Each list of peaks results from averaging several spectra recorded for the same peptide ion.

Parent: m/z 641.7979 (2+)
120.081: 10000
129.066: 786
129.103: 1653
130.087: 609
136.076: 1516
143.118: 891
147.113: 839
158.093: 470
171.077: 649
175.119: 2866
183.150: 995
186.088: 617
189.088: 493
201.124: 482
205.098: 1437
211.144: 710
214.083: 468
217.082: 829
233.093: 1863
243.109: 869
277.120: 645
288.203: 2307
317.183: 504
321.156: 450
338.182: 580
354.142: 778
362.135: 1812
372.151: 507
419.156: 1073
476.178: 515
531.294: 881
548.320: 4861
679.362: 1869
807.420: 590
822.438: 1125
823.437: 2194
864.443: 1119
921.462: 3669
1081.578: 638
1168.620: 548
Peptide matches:
1. [Formyl]-GFEGGQMPLYR [firm]
Modifications: formylation on the N-terminus
Molecular formula: C57H83N15O17S
Explained intensity: 72%
Cleavages seen: 8 of 10
Protein: Large ribosomal subunit protein uL15 (rplO, P02413)
Taxon: Escherichia coli
Residues whose order the peaks leave open: G1-F2, P8-L9
Peak labels:
120.081	immonium F
136.076	immonium Y
158.093	y1-NH3+
175.119	y1+
183.150	int. PL-CO
186.088	int. GQ
205.098	a2+
211.144	int. PL
233.093	b2+
243.109	int. GGQ
277.120	int. FE
321.156	y2-NH3+
338.182	y2+
362.135	b3+
372.151	int. EGGQ
419.156	b4+
476.178	b5+
531.294	y4-NH3+
548.320	y4+
679.362	y5+
807.420	y6+
864.443	y7+
921.462	y8+

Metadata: The sample derives from Escherichia coli. The spectra were recorded with HCD fragmentation.